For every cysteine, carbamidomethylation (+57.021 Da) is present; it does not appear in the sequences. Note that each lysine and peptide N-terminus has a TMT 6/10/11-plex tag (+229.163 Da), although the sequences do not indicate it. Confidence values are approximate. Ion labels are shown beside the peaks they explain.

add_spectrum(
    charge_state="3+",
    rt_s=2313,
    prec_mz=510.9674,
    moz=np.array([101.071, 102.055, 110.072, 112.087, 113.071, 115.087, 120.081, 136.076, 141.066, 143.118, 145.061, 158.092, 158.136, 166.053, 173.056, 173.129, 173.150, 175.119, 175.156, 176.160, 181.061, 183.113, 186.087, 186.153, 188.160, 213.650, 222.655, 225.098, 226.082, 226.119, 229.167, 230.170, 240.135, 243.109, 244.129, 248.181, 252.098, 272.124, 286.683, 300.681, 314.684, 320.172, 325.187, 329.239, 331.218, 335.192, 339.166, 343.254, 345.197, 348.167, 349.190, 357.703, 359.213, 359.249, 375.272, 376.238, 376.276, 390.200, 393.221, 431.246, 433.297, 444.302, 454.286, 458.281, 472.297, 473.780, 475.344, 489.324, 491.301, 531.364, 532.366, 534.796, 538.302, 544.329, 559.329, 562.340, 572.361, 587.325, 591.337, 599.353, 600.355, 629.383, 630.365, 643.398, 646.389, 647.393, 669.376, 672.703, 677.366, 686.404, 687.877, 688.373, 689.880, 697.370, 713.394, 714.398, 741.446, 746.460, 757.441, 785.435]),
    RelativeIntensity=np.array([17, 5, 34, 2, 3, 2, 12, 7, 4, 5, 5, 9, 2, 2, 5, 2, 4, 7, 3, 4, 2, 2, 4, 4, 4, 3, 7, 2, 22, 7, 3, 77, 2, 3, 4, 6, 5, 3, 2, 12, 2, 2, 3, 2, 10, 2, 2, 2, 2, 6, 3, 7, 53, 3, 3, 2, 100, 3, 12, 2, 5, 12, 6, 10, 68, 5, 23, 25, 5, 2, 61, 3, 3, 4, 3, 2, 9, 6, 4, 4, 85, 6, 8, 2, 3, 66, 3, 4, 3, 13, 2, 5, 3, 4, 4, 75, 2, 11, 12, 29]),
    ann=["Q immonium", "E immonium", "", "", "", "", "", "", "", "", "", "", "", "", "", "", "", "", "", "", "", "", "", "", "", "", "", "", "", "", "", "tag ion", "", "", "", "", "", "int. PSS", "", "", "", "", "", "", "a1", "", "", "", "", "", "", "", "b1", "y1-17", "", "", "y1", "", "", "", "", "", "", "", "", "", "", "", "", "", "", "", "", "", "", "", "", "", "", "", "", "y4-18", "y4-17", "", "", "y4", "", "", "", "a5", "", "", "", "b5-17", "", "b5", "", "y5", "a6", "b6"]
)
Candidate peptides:
1. EGQAVAVPSSK: 0.95
Mods: only the fixed ones
Theoretical neutral mass: 1529.8819 Da
Error: -1.0 ppm
Intensity explained: 43%
Cleavages seen: 5 of 10
From protein: Zinc finger protein basonuclin-2 (BNC2, Q6ZN30)
Position in protein: 267-277

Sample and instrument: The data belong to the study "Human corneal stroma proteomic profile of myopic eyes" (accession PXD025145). This one is from Homo sapiens. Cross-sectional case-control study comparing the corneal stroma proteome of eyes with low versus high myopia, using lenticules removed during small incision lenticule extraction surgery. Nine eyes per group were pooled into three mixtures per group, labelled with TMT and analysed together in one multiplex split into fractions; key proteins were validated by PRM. Sample conditions: run type: fraction series; material: corneal stroma tissue (surgical lenticule); clinical group: myopia; tmt channels: low myopia (3 pools) and high myopia (3 pools); fraction: fraction 5. The peptides come from proteins digested with trypsin. Setup: Q Exactive, HCD.